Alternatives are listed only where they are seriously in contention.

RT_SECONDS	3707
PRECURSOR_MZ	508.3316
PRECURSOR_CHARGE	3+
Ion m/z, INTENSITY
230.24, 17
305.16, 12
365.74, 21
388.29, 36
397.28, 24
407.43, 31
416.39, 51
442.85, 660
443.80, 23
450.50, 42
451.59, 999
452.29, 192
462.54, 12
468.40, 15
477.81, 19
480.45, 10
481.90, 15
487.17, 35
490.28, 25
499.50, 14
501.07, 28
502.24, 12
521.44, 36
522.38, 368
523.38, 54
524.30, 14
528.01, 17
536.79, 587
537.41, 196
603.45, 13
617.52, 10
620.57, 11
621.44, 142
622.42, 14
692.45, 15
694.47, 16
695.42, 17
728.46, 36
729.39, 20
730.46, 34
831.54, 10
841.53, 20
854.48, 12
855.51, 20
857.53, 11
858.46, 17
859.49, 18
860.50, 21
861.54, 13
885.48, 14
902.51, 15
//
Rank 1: [+304.2071]-GAALITAVAK[+304.2071] - firm
PTMs: a TMTpro tag on the N-terminus and a TMTpro tag on K10
Mass error: -0.6 ppm
Explained intensity: 74%
Bonds covered: 5 of 9
From protein: Hexokinase HKDC1 (HKDC1, Q2TB90)
Organism: Homo sapiens
Precursor neutral mass: 1521.973 Da
Explained peaks: y2 (522.38), y3 (621.44), y5^2 (397.28), b5 (730.46), b5^2 (365.74), b6^2 (416.39), b9^2 (536.79), y5-18^2 (388.29), b6-18^2 (407.43), b7-18^2 (442.85), y1 or b7^2 (451.59), y2 M+1 (523.38), y3 M+1 (622.42)

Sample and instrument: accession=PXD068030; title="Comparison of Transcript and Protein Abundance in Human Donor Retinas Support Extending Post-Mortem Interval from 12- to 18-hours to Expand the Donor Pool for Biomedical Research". Sample source (organism): Homo sapiens. Sample details: material: retina (macular punch inferior to fovea); mixed in multiplex: post-mortem interval 12 h and 18 h, 7 donors; fraction: high pH fraction 33% acetonitrile. The protein sample was treated with trypsin for digestion. MS/MS on Orbitrap Eclipse, fragmentation by CID. Fragment masses are of low resolution, good to about 0.5 m/z.